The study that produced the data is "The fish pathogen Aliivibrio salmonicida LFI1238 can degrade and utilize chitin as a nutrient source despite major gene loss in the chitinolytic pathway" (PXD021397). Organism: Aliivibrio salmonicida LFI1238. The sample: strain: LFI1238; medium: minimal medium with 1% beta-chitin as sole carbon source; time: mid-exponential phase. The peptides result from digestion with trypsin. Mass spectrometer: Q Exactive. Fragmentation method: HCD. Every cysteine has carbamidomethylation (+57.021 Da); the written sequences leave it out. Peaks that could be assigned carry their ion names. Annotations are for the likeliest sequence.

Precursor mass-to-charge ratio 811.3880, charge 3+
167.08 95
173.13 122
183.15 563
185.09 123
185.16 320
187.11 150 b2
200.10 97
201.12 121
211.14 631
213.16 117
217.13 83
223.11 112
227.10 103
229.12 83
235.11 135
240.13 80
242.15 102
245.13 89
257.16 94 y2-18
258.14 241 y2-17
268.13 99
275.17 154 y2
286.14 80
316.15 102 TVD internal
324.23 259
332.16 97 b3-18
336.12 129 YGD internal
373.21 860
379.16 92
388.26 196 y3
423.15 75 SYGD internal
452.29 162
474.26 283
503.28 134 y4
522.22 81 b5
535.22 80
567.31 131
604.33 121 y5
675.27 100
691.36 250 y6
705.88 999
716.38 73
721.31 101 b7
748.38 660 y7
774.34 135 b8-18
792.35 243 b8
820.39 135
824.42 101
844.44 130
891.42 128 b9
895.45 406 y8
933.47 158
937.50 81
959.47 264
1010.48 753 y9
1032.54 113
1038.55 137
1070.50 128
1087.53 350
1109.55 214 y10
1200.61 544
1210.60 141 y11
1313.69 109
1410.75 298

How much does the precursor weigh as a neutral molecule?
From (m/z − 1.00728) × 3 we get 2431.142 Da.

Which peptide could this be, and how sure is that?
VSYGDAQAVETTTVDFGSTDLQK (prob. 0.99)
Another precursor seems to contribute: LVPLLQDQELTPEK (2+), giving 213.16 b2, 373.21 y3, 474.26 y4, 716.38 y6, 844.44 y7, 959.47 y8, 1087.53 y9, 1200.61 y10, 1313.69 y11, 1410.75 y12